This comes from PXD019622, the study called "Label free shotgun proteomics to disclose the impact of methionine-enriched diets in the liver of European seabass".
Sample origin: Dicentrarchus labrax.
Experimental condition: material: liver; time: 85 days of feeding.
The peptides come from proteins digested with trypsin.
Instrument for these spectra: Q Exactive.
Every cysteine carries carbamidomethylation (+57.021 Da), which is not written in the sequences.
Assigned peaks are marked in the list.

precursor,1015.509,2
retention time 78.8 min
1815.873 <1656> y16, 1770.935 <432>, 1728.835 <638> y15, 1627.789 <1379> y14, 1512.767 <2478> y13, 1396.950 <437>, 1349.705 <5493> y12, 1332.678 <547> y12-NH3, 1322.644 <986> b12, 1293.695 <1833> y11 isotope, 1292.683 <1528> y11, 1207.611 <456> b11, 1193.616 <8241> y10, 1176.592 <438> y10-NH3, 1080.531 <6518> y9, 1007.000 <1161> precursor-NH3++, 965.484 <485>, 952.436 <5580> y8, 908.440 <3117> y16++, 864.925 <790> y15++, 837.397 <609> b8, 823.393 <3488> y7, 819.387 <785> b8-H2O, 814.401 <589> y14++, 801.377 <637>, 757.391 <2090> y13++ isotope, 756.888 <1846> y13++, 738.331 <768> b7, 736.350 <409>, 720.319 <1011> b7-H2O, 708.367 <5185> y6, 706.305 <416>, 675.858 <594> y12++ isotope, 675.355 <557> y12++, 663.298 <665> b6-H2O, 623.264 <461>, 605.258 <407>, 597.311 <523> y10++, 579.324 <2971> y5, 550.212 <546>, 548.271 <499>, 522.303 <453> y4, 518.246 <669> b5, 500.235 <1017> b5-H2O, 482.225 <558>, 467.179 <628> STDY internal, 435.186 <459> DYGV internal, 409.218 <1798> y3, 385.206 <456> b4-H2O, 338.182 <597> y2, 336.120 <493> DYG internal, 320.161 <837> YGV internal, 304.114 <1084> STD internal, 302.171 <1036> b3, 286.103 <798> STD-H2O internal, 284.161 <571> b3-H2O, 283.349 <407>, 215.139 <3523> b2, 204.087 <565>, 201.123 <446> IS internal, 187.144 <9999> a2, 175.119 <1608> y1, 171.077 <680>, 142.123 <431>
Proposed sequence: TISTDYGVLKEDEGIAYR (99%)
Elemental formula: C89H140N22O32 | Matched intensity: 93% | Bond coverage: 16 of 17 | Protein: thioredoxin-dependent peroxiredoxin (A0A8J9S2M9) | Position in protein: 111-128 | Species: Dicentrarchus labrax | Measured neutral mass: 2029.003 Da | Order taken from the database: T1-I2